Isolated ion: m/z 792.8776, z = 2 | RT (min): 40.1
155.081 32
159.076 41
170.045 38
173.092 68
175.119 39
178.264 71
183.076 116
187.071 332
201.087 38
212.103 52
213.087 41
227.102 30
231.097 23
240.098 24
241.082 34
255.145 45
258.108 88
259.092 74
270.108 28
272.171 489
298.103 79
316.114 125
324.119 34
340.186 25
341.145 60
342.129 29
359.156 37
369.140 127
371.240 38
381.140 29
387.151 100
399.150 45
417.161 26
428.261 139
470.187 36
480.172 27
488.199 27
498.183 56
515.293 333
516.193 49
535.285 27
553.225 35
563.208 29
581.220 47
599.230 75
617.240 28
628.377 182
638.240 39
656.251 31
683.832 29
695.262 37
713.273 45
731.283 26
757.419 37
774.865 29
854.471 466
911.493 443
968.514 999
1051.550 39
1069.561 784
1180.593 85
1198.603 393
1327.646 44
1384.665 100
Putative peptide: EAGEETGGPELSGVPR
Chance of being right: 99%
Formula: C65H105N19O27
Precursor mass error: -1.3 ppm
Matched intensity: 92%
Bond coverage: 14 of 15
From protein: Brevican core protein (BCAN, A0A096NDK6)
Location: 608-623
Order not fixed by the main ion series: E1-A2
Explained peaks: 155.081 [internal-GP], 159.076 [internal-TG], 173.092 [a2], 175.119 [y1], 183.076 [b2-H2O], 187.071 [internal-GE], 201.087 [b2], 212.103 [internal-GGP], 213.087 [internal-ET-H2O], 227.102 [internal-PE], 231.097 [internal-ET], 240.098 [b3-H2O], 241.082 [internal-EE-H2O], 255.145 [y2-NH3], 258.108 [b3], 259.092 [internal-EE], 272.171 [y2], 298.103 [internal-GEE-H2O], 316.114 [internal-GEE], 340.186 [internal-PEL], 341.145 [internal-GGPE], 359.156 [a4], 369.140 [b4-H2O], 371.240 [y3], 387.151 [b4], 417.161 [internal-GEET], 428.261 [y4], 488.199 [a5], 498.183 [b5-H2O], 515.293 [y5], 516.193 [b5], 535.285 [y11++], 599.230 [b6-H2O], 617.240 [b6], 628.377 [y6], 656.251 [b7-H2O], 683.832 [y14-H2O++], 713.273 [b8-H2O], 731.283 [b8], 757.419 [y7], 854.471 [y8], 911.493 [y9], 968.514 [y10], 1051.550 [y11-H2O], 1069.561 [y11], 1180.593 [y12-H2O], 1198.603 [y12], 1327.646 [y13], 1384.665 [y14]

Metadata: Recorded for this sample: organism: Papio (baboon). Protease for the digest: trypsin. Instrument: Orbitrap Fusion Lumos, HCD.